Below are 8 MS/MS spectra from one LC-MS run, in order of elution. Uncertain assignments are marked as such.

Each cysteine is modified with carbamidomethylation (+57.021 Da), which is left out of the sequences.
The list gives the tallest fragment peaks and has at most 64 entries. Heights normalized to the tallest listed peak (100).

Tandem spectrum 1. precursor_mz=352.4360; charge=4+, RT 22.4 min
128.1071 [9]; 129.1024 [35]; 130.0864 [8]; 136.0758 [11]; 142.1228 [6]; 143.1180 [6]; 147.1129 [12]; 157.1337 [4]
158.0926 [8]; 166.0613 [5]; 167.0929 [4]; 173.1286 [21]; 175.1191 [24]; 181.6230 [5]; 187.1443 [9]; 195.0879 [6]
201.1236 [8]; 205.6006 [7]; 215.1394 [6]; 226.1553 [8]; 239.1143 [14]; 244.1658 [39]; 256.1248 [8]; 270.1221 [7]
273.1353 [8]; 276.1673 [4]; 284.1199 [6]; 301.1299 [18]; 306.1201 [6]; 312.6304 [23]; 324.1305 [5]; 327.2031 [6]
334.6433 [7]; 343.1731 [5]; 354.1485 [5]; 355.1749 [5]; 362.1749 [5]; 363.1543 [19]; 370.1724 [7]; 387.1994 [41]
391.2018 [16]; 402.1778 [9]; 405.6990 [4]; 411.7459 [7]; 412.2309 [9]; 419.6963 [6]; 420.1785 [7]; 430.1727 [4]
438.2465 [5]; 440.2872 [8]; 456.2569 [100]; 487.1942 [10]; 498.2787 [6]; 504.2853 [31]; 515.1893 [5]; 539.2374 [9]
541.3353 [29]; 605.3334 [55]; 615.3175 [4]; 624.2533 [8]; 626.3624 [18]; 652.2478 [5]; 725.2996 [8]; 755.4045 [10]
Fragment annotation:
m/z 175.12: y1 +R
m/z 276.17: y2 +T
m/z 456.26: y4 +PT[Dehydrated]
m/z 626.36: y6 +GL
m/z 755.40: y7 +E
m/z 215.14: b2 +LT
m/z 419.70: b7²⁺
m/z 158.09: y1-NH3
m/z 438.25: y4-H2O
m/z 187.14: a2
m/z 306.12: internal HEG-H2O
m/z 324.13: internal HEG
m/z 402.18: internal THY
m/z 430.17: internal YHE
m/z 487.19: internal YHEG
m/z 539.24: internal THYH
m/z 136.08: Imm-Y
Ranking: {"LTHYHEGLPT[Dehydrated]TR": 0.75, "LTHYHEGLPTT[Dehydrated]R": 0.10}

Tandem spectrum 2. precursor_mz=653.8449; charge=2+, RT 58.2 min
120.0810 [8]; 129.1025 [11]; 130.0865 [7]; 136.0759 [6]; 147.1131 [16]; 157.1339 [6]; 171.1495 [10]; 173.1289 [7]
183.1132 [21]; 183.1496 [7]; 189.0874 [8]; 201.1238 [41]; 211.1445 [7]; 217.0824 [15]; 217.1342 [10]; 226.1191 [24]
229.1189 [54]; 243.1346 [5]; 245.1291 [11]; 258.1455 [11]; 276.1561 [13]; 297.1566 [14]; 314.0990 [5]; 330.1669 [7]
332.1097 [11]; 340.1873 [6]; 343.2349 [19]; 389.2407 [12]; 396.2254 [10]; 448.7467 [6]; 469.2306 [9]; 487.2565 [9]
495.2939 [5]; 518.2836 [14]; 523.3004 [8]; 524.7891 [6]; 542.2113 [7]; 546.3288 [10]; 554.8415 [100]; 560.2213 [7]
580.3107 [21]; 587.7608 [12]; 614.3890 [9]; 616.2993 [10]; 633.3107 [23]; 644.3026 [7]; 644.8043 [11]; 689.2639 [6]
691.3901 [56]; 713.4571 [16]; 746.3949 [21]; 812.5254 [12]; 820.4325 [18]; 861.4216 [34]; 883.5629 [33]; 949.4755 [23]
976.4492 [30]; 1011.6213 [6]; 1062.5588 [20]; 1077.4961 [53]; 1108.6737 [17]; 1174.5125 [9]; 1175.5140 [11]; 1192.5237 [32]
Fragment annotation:
m/z 523.30: y5
m/z 691.39: y7 +PA
m/z 820.43: y8 +E
m/z 949.48: y9 +E
m/z 1062.56: y10 +L
m/z 580.31: y11²⁺ +P
m/z 245.13: b2 +FP
m/z 487.26: b4 +LE
m/z 616.30: b5 +E
m/z 217.13: a2
m/z 120.08: Imm-F
Ranking: {"FPLEEPAPPGPR": 0.99}
PTMs: none
Chemical formula: C61H91N15O17
Error: +2.7 ppm
Cleavages seen: 6 of 11

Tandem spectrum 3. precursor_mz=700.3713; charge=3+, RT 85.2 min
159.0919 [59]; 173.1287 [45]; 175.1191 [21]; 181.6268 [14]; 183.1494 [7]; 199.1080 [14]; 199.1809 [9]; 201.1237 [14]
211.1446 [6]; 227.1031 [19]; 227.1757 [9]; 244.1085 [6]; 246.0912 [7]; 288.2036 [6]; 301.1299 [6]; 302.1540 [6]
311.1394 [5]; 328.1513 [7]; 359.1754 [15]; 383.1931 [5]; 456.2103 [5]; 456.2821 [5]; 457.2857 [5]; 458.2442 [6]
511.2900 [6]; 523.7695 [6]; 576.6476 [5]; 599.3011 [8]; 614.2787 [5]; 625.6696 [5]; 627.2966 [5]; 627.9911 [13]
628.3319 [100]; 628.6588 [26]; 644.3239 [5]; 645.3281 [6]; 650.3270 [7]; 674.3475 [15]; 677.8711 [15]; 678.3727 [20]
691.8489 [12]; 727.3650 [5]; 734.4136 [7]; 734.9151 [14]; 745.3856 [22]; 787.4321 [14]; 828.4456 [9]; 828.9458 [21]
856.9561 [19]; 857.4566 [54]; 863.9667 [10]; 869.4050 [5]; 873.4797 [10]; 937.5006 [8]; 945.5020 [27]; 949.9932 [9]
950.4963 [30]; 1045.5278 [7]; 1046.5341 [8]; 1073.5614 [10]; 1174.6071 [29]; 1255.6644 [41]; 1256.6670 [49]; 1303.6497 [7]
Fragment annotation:
m/z 175.12: y1 +R
m/z 745.39: y7
m/z 873.48: y8 +K
m/z 1045.53: y10 +GD
m/z 1255.66: y12 +PI
m/z 628.33: y12²⁺
m/z 734.41: y14²⁺ +LV
m/z 828.45: y16²⁺ +GM
m/z 856.96: y17²⁺ +G
m/z 949.99: y18²⁺ +W
m/z 201.12: b2 +SL
m/z 614.28: b6-H2O
m/z 727.37: b7-H2O
m/z 173.13: a2
m/z 246.09: internal GGM
m/z 301.13: internal WGG
m/z 302.15: internal GML
m/z 359.18: internal GGML
m/z 383.19: internal PIGD
m/z 511.29: internal PIGDK
m/z 159.09: Imm-W
m/z 1046.53: y10 isotope
m/z 1256.67: y12 isotope
Ranking: {"SLWGGMLVPIGDKPSSIADR": 0.90}
PTMs: none
Chemical formula: C93H151N25O28S
Error: +1.9 ppm
Cleavages seen: 9 of 19

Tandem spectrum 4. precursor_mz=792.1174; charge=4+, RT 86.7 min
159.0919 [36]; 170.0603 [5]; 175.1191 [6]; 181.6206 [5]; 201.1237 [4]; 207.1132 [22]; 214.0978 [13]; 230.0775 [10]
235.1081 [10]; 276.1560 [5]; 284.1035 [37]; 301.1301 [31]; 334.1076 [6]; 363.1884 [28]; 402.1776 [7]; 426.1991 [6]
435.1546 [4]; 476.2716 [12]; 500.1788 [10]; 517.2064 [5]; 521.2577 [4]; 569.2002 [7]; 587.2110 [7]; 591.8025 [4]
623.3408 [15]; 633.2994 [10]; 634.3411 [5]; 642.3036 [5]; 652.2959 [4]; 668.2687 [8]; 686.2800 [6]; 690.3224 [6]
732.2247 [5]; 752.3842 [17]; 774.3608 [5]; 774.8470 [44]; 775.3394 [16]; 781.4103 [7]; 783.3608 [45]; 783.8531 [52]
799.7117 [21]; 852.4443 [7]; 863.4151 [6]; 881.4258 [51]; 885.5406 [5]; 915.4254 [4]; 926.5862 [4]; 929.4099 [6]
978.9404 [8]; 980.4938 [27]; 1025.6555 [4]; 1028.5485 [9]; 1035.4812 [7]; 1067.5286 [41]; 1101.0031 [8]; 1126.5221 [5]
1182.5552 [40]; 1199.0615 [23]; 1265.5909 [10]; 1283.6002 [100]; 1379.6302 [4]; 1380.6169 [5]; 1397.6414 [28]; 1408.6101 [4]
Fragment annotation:
m/z 175.12: y1 +R
m/z 929.41: y16²⁺
m/z 978.94: y17²⁺ +V
m/z 1035.48: y18²⁺ +I
m/z 1101.00: y19²⁺ +M
m/z 1199.06: y21²⁺ +PV
m/z 799.71: y21³⁺
m/z 235.11: b2 +SF
m/z 207.11: a2
Ranking: {"SFTSMDVPVMIVNGKDEMHDAEDELAQR at M+1": 0.80}

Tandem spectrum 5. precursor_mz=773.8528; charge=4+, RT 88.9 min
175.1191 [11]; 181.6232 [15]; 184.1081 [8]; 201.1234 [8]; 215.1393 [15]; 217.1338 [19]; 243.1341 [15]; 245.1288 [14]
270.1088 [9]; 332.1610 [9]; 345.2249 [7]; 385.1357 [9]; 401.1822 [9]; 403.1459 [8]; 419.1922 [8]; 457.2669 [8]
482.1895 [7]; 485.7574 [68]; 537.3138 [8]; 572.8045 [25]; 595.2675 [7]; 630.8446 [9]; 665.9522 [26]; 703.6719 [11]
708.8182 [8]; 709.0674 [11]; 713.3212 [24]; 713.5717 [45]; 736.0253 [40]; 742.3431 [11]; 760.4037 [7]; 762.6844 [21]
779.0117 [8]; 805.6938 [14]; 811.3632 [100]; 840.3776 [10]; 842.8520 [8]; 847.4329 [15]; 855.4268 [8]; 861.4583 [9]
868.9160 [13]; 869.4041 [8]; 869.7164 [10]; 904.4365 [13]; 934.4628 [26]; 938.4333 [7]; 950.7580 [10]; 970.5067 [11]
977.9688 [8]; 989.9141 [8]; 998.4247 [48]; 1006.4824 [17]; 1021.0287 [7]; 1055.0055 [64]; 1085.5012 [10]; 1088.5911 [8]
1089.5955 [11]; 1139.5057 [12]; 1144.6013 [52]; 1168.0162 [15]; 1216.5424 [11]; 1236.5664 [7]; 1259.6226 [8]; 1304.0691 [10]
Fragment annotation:
m/z 842.85: y16²⁺
m/z 998.42: y19²⁺ +PDV
m/z 1168.02: y22²⁺ +PEL
m/z 1216.54: y23²⁺ +P
m/z 713.32: y27⁴⁺
m/z 243.13: b2 +IE
m/z 855.43: b8
m/z 989.91: y19-NH3²⁺
m/z 215.14: a2
m/z 713.57: y27⁴⁺ isotope
Ranking: {"IEPFSSPPELPDVMKPQDSGGSANEQAVQ, carrying a calcium ion in place of two protons (+37.947 Da) at an undetermined site": 0.40}

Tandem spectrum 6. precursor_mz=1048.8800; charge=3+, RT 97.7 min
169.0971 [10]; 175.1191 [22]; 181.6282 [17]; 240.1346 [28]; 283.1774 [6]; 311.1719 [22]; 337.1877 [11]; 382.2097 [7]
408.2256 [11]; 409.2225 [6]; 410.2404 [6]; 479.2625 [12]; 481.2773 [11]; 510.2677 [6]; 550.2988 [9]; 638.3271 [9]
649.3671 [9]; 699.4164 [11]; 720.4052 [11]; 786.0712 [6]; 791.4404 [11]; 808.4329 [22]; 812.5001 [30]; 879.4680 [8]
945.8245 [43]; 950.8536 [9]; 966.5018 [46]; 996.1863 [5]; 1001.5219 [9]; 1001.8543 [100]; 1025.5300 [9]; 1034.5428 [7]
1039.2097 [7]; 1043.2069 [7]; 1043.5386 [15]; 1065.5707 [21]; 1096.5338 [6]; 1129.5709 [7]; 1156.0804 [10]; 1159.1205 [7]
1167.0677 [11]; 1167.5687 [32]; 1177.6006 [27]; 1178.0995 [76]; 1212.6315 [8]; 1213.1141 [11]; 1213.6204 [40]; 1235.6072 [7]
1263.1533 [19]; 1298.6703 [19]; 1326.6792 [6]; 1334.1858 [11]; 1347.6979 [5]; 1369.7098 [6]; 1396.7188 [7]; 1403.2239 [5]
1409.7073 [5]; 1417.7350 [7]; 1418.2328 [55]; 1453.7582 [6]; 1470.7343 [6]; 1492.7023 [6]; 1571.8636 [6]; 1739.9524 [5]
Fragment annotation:
m/z 175.12: y1 +R
m/z 699.42: y6
m/z 812.50: y7 +I
m/z 1177.60: y24²⁺
m/z 1213.11: y25²⁺ +A
m/z 1417.74: y30²⁺
m/z 1001.52: y32³⁺ +PA
m/z 240.13: b3 +AAP
m/z 311.17: b4 +A
m/z 408.23: b5 +P
m/z 479.26: b6 +A
m/z 550.30: b7 +A
m/z 720.41: b9 +AV
m/z 791.44: b10 +A
m/z 283.18: a4
m/z 1043.21: precursor-NH3³⁺
m/z 337.19: internal APAP
m/z 410.24: internal PAAAV
m/z 481.28: internal PAAAVA
m/z 1043.54: precursor-NH3³⁺ isotope
Ranking: {"AAPAPAAAVAPPGPSAAPAPAAGVFTDIPISNIR and a potassium ion in place of a proton (+37.956 Da), position not fixed by the fragments": 0.40}

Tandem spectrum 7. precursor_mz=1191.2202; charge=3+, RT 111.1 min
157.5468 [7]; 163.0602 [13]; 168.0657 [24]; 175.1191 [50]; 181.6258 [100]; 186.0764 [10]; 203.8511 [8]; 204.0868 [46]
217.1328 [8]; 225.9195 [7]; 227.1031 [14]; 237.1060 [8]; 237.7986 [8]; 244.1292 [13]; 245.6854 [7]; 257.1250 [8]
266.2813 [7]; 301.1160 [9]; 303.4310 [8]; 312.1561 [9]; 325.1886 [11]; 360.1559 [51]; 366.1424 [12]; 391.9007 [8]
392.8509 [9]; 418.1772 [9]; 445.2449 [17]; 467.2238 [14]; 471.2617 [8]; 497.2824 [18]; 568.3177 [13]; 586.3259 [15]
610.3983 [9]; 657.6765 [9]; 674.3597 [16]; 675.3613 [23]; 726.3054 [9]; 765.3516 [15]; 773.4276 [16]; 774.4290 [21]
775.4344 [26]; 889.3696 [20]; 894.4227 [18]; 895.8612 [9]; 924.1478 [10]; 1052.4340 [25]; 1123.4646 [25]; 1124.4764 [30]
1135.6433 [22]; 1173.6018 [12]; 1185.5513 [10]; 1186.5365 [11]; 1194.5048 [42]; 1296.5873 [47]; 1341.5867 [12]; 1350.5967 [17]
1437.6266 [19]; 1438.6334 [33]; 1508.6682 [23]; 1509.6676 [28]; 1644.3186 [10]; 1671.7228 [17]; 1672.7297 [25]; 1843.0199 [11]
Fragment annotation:
m/z 175.12: y1 +R
m/z 467.22: y3 +YE
m/z 726.31: y6 +SGD
m/z 889.37: y7 +Y
m/z 1052.43: y8 +Y
m/z 1123.46: y9 +A
m/z 1194.50: y10 +A
m/z 1350.60: y12 +GV
m/z 1437.63: y13 +S
m/z 1508.67: y14 +A
m/z 1671.72: y15 +Y
m/z 227.10: b2 +EP
m/z 1186.54: b11
m/z 1296.59: b12-H2O
m/z 244.13: internal SGV
m/z 360.16: internal PFD
m/z 586.33: internal PFDLL
m/z 1124.48: y9 isotope
m/z 1438.63: y13 isotope
m/z 1509.67: y14 isotope
m/z 1672.73: y15 isotope
Ranking: {"EPEPEAEHGPLQPFDLLYASGVAAYYSGDYER at M+1": 0.90}
PTMs: none
Chemical formula: C162H228N38O54
Cleavages seen: 13 of 31

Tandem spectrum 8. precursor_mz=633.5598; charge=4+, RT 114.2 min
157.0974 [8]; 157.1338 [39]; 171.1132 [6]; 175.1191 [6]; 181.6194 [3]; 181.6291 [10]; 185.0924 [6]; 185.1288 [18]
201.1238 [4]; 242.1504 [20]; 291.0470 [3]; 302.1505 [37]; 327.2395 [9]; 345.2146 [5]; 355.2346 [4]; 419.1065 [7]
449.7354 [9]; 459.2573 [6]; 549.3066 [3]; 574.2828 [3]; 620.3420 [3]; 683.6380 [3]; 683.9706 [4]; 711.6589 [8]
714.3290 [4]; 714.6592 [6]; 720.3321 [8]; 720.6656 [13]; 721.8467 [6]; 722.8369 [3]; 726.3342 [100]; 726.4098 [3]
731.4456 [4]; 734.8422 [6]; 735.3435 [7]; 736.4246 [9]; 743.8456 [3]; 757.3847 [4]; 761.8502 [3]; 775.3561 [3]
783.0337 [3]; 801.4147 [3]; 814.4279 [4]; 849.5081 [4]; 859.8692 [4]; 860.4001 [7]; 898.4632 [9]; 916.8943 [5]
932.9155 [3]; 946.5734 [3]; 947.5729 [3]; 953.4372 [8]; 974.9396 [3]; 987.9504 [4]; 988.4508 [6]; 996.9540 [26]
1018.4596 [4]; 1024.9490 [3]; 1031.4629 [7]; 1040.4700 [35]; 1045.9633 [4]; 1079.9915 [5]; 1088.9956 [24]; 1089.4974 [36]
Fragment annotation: no assignments
Ranking: unknown

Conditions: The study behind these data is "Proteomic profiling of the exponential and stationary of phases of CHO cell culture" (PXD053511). The sample was prepared from Cricetulus griseus. Sample conditions: strain: CHO-K1GS (non-antibody producing); material: cell pellet; medium: CD FortiCHO with 4 mM L-glutamine; treatment: cycloheximide before harvest; dose: 100 µg/ml for 5 min; time: 96 h (exponential phase). The proteins underwent trypsin digestion. Instrument: Orbitrap Eclipse, HCD.